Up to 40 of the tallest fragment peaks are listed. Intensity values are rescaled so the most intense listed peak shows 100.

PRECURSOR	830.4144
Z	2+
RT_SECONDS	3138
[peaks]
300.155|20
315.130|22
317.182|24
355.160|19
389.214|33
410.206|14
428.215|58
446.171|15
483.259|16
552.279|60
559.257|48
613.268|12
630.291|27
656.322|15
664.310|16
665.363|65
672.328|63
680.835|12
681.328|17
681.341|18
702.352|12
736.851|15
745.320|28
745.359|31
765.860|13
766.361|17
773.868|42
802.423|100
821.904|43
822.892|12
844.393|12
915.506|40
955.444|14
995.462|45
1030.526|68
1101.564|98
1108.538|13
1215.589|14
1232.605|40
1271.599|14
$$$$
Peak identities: 389.214 y3 +NQK | 552.279 y4 +Y | 665.363 y5 +L | 802.423 y6 +H | 915.506 y7 +L | 1030.526 y8 +D | 1101.564 y9 +A | 1232.605 y10 +M | 680.835 y11 2+ +Q | 745.359 y12 2+ +E | 773.868 y13 2+ +G | 300.155 b3 +LGE | 428.215 b4 +Q | 559.257 b5 +M | 630.291 b6 +A | 745.320 b7 +D | 995.462 b9 +LH | 1108.538 b10 +L | 1271.599 b11 +Y | 1215.589 y10-NH3 | 672.328 y11-NH3 2+ | 736.851 y12-NH3 2+ | 410.206 b4-H2O | 613.268 b6-NH3 | 821.904 precursor-NH3 2+ | 315.130 internal GEQ | 446.171 internal GEQM | 681.341 y11 2+ isotope
Best hit: LGEQMADLHLYNQK
Assignment confidence: confident
Chemical formula: C72H114N20O23S; Precursor mass error: +3.4 ppm; Explained intensity: 85%; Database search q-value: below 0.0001; Taxon: Homo sapiens; Neutral mass: 1658.814 Da

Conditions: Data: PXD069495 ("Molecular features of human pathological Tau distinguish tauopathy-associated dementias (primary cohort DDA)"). The sample was obtained from Homo sapiens. Recorded for this sample: material: cerebral cortex; clinical group: Alzheimer disease; extract: sarkosyl-insoluble fraction. Digest: trypsin. The mass spectrometer was timsTOF Pro.